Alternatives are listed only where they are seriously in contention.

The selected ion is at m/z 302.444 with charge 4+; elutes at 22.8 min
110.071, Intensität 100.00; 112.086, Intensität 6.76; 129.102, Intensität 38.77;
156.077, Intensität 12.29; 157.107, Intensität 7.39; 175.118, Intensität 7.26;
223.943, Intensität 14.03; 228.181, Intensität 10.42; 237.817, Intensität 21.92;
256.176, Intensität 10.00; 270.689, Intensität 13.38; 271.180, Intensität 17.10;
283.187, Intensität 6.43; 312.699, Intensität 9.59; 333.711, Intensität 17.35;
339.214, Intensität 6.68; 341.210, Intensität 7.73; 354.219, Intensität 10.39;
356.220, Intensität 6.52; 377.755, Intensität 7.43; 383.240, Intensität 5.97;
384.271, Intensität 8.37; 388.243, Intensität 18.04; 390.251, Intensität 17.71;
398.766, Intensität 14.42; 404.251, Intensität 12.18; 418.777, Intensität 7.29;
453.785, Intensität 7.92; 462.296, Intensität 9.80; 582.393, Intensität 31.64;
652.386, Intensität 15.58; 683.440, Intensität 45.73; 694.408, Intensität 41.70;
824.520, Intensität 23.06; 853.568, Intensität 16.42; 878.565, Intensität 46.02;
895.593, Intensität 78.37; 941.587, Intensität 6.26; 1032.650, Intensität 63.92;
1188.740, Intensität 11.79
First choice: RLRRELVHK - 0.98
PTMs: none | Elemental formula: C52H95N21O12 | Monoisotopic mass: 1205.7469 Da | Intensity explained: 48% | Bond coverage: 5 of 8 | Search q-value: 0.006 | From protein: Targeting protein for Xklp2 (TPX2, Q9ULW0) | Organism: Homo sapiens | Residues whose order the peaks leave open: R1-R4
Labelled peaks:
110.071: imm H
1032.650: y8-H2O
694.408: b5-NH3
129.102: y1-H2O
582.393: b4
824.520: b6
237.817: b5+++
404.251: b6-NH3++
354.219: b8+++
462.296: b7++
453.785: b7-NH3++
112.086: imm R-NH3
356.220: b5++
283.187: b4-NH3++
383.240: y3

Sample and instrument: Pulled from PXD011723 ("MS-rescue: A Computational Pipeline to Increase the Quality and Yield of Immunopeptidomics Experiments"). Origin (species): Homo sapiens. Sample conditions: strain: Jurkat; material: cells; health: T-cell acute lymphoblastic leukemia; treatment: lysis with sodium deoxycholate; dose: 0.25% (w/v); extract: HLA class I immunoprecipitation (W6/32); fraction: pooled odd fractions. These peptides were analyzed without prior protease digestion. MS instrument: Orbitrap Fusion Lumos.